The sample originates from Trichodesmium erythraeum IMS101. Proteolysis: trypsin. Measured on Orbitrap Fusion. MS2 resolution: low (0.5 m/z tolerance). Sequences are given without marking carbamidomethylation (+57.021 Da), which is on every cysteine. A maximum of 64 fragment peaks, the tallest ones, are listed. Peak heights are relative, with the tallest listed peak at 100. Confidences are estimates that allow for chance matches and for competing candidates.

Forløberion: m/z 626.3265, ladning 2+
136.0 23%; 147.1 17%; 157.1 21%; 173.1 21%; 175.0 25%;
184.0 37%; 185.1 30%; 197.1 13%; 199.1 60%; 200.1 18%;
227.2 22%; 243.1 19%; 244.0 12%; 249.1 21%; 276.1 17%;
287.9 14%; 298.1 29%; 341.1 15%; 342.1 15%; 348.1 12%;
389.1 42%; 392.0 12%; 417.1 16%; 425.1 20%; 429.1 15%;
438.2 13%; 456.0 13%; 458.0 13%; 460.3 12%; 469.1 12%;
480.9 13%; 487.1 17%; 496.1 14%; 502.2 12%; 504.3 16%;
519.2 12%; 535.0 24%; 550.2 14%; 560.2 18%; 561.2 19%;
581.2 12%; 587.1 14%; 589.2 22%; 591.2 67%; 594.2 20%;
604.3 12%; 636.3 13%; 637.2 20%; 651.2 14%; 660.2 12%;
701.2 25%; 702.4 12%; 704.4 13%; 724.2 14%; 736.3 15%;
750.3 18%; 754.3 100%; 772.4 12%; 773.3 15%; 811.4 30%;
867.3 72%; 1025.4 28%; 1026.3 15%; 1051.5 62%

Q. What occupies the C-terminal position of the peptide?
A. Lysine, symbol K.

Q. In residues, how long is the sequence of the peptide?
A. 11 residues long.

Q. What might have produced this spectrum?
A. {"LIVDSYGDLEK": "high"}

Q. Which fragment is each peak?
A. 136.0 [immonium Y] | 147.1 [y1] | 199.1 [a2] | 227.2 [b2] | 276.1 [y2] | 298.1 [a3] | 389.1 [y3] | 504.3 [y4] | 561.2 [y5] | 724.2 [y6] | 811.4 [y7] | 1025.4 [y9] | 1026.3 [y9 M+1]

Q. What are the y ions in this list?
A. y1, y2, y3, y4, y5, y6, y7 and y9.

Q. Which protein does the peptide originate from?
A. Uncharacterized protein (Tery_1707, Q114V2), residues 36 to 46.

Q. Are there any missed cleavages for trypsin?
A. None present.